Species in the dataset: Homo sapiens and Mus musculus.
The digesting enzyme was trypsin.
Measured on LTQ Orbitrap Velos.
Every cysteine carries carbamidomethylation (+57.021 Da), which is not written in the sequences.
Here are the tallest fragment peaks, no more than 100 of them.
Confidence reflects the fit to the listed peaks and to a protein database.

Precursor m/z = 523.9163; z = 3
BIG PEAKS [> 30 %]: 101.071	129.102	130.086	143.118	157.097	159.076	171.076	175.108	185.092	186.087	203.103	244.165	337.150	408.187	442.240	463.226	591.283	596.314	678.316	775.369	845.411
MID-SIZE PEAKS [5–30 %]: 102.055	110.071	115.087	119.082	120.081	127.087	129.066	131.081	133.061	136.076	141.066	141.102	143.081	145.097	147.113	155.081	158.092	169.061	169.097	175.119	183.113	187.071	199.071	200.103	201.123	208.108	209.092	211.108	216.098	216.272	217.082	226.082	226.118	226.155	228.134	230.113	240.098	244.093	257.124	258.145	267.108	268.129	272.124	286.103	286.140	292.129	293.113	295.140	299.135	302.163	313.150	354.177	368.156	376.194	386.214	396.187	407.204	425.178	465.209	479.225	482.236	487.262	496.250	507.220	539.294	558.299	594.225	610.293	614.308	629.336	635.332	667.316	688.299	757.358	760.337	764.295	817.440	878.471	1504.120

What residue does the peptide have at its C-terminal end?
Arginine [R].

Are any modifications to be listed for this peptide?
Nope.

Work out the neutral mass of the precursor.
That works out to 1568.727 Da: (m/z − 1.00728) × 3.

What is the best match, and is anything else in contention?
{"QPQAGQGQPSQSGSGR": "99%"}

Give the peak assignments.
175.119 y1+; 376.194 y4+; 463.226 y5+; 591.283 y6+; 678.316 y7+; 775.369 y8+; 226.118 b2+; 354.177 b3+; 482.236 b5+; 610.293 b6+; 667.316 b7+; 158.092 y1-NH3+; 757.358 y8-H2O+; 208.108 b2-H2O+; 209.092 b2-NH3+; 337.150 b3-NH3+; 407.204 b4-H2O+; 408.187 b4-NH3+; 465.209 b5-NH3+; 101.071 a1+; 257.124 int(QAG); 295.140 int(QPS-H2O); 313.150 int(QPS)

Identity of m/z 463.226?
The peak at m/z 463.226 is y5+: the last 5 residues (SGSGR), charge 1+.

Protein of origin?
Filaggrin-2 (Flg2, Q2VIS4, Mus musculus), residues 1178 to 1193.